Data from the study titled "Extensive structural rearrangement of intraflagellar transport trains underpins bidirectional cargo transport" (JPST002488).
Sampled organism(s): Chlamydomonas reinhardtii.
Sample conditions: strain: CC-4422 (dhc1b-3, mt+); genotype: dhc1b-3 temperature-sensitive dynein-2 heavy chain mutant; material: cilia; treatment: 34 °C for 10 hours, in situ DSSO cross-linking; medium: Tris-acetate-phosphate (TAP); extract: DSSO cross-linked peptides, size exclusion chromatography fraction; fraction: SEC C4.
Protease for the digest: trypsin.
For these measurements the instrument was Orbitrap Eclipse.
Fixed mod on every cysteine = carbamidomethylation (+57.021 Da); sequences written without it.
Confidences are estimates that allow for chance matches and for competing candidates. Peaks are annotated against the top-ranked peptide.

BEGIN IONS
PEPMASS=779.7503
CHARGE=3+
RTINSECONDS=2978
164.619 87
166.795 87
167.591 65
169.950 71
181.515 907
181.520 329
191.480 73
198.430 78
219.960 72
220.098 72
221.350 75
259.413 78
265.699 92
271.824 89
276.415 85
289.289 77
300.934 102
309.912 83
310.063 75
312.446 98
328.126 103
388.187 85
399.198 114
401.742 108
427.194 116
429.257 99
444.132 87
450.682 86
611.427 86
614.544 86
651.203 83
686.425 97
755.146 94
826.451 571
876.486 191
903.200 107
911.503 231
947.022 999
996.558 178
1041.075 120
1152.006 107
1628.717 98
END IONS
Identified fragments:
- 328.126: b4-H2O+
- 427.194: b5-H2O+
- 826.451: y15++
- 911.503: y17++
- 947.022: y18++
- 996.558: y19++
Match: SGNSVAAVPTLALGRPVTPQMDR
Estimated probability: 0.60
Runners-up: none in contention